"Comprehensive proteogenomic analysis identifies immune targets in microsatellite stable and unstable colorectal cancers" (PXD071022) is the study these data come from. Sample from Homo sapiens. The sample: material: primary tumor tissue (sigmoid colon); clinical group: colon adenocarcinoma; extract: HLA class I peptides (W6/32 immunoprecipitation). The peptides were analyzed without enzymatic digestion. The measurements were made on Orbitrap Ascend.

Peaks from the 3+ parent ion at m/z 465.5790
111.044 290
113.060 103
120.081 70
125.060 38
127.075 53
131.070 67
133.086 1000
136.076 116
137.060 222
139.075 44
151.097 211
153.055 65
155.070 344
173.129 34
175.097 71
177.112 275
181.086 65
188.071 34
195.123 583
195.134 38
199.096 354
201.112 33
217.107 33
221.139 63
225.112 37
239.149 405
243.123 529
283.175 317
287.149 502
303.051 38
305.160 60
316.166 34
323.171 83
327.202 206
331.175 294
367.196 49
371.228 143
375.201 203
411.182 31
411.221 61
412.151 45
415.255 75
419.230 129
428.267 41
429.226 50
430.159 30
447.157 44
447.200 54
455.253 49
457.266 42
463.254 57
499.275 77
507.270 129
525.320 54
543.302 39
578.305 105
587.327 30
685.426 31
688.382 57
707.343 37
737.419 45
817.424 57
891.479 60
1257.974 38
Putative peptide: KWLPYEAGQRF
Certainty: 90%
PTMs: none
Formula: C67H95N17O16
Calculated monoisotopic mass: 1393.7143 Da
Cleavages seen: 5 of 10
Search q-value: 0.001
Source protein: Desmoplakin (DSP, P15924)
Location: 2716-2726
Observed mass: 1393.715 Da
Fragment ions: y4 = 507.27; y5 = 578.31; y6 = 707.34; b3 = 428.27; b4 = 525.32; b5 = 688.38; b6 = 817.42; y2-NH3 = 305.16; immonium F = 120.08; immonium Y = 136.08